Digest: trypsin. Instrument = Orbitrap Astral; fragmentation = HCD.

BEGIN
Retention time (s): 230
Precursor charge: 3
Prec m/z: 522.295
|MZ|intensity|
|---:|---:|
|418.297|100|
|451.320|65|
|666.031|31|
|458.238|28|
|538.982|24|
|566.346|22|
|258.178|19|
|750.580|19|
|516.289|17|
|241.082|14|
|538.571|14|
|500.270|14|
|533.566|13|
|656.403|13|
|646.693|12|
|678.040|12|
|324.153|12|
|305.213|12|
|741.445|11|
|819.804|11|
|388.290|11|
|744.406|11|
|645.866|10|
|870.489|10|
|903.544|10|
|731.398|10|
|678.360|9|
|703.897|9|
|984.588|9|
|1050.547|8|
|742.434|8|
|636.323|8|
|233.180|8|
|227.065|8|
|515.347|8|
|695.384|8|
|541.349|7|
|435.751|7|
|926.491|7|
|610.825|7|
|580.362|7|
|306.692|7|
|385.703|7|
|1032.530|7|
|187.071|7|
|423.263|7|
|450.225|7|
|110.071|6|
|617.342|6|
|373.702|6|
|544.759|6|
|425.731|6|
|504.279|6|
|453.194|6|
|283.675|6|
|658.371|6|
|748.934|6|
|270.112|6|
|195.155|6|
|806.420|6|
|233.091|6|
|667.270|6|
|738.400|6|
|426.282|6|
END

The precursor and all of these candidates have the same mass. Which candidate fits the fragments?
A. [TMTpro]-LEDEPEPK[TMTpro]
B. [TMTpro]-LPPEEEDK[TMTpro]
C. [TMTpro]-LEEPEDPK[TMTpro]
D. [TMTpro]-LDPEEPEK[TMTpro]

Option: B; peptide: [TMTpro]-LPPEEEDK[TMTpro]. Matched b and y ions by option: 2 for A, 8 for B, 2 for C and 3 for D.

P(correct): 0.99
Interpreted peaks: b1+ = 418.297, y1+ = 451.320, y2+ = 566.346, parent-H2O+++ = 516.289, int. PPE = 324.153, whole tag = 305.213, b4+ = 741.445, b5+ = 870.489, y3-NH3+ = 678.360, b2+ = 515.347, y3+ = 695.384, int. PPEE = 453.194, y2++ = 283.675, y4-H2O+ = 806.420